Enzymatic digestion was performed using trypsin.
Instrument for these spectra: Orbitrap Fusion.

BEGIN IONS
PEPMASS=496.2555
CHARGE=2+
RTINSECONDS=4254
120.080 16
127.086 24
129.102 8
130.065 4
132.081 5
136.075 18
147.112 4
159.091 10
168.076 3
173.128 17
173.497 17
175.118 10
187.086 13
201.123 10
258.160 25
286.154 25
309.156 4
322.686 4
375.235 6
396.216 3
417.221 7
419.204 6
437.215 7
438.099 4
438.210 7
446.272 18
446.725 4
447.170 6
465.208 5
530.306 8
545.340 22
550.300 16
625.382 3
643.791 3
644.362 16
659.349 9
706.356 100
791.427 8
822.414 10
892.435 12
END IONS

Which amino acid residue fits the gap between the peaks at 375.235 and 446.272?
The gap equals 71.037 and corresponds to alanine (A), which has a residue mass of 71.037.

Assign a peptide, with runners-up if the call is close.
VWC[Carboxymethyl]VASLR
Confidence: almost certain, 99%

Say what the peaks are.
m/z 706.356: y6
m/z 258.160: a2
m/z 286.154: b2
m/z 545.340: y5
m/z 446.272: y4
m/z 173.128: SL-28 internal
m/z 892.435: y7
m/z 175.118: y1
m/z 201.123: SL internal
m/z 159.091: immonium W
m/z 438.210: y7-17^2
m/z 447.170: b3
m/z 375.235: y3
m/z 446.725: y7^2

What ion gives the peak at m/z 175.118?
mz=175.118; ion=y1; description=the last residue (R), charge 1+

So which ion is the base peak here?
At m/z 706.356 the ion is y6, which denotes the last 6 residues (CVASLR), charge 1+.